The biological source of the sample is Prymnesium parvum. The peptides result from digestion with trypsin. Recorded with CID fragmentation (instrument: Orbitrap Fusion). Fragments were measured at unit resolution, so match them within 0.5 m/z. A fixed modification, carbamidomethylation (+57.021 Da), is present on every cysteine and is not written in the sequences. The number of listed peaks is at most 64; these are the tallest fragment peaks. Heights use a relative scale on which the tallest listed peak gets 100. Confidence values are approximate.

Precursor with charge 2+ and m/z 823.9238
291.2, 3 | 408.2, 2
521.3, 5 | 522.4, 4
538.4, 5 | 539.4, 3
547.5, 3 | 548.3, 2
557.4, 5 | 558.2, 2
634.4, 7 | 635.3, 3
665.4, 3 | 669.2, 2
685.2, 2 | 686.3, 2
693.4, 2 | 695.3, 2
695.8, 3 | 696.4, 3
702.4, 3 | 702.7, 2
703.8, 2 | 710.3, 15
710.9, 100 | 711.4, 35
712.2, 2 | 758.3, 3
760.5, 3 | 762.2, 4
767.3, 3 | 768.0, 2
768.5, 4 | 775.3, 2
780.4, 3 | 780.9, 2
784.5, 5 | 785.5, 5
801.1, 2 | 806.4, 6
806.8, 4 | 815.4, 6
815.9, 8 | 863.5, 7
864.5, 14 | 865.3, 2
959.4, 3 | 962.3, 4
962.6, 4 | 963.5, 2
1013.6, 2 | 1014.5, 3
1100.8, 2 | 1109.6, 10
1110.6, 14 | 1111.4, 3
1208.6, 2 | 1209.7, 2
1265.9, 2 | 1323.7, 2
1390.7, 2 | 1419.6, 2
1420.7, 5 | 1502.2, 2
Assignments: 291.2 y3 +GSK; 547.5 y6 +GQA; 634.4 y7 +S; 863.5 y9 +TQ; 962.6 y10 +V; 1109.6 y11 +F; 1208.6 y12 +V; 1419.6 y15 +PGG; 710.3 y15^2+; 538.4 b6; 784.5 b8 +FV; 1013.6 b10 +TQ; 521.3 b6-NH3; 635.3 y7 isotope; 963.5 y10 isotope; 1209.7 y12 isotope
Putative peptide: LNPGGVFVTQSGQAGSK - almost certain
Elemental formula: C71H115N21O24
Calculated monoisotopic mass: 1645.8424 Da
Precursor mass error: -5.7 ppm
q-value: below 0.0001
Protein: thermospermine synthase (AB1Y20_002426, A0AB34JAM2)
Position in protein: 180-196
Taxon: Prymnesium parvum
Order taken from the database: L1-N2, P3-G5, T9-Q10, G12-A14, G15-K17